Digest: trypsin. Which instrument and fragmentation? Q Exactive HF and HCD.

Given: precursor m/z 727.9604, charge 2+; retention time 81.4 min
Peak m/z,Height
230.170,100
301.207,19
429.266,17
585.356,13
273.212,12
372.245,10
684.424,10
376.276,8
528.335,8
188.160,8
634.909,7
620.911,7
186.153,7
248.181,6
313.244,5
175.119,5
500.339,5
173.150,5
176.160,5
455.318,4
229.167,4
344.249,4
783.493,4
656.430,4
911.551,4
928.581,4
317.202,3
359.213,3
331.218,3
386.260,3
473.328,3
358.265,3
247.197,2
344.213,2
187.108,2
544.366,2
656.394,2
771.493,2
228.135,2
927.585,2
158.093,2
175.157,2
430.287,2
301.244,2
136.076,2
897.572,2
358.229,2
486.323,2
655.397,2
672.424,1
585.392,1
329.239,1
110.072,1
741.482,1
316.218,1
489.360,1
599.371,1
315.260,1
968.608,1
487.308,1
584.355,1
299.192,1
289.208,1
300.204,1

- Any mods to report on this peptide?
  Yes (a TMT 6/10/11-plex tag on the N-terminus and a TMT 6/10/11-plex tag on K9).

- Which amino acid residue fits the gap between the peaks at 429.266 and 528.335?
  Subtraction gives 99.069, which matches the residue mass of valine (V) (99.068).

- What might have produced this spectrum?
  [+229.1629]-AAGVGVVQK[+229.1629]PA
Probability: 0.99
Could also be: n/a

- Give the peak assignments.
  y2 = 187.108; y3 = 544.366; y4 = 672.424; y5 = 771.493; y7 = 927.585; b1 = 301.207; b2 = 372.245; b3 = 429.266; b4 = 528.335; b5 = 585.356; b6 = 684.424; b7 = 783.493; b8 = 911.551; b9++ = 634.909; y4-NH3 = 655.397; a1 = 273.212; a2 = 344.249; a4 = 500.339; a6 = 656.430; AGV internal = 228.135; VQK[+229.1629] internal = 585.392; whole tag = 230.170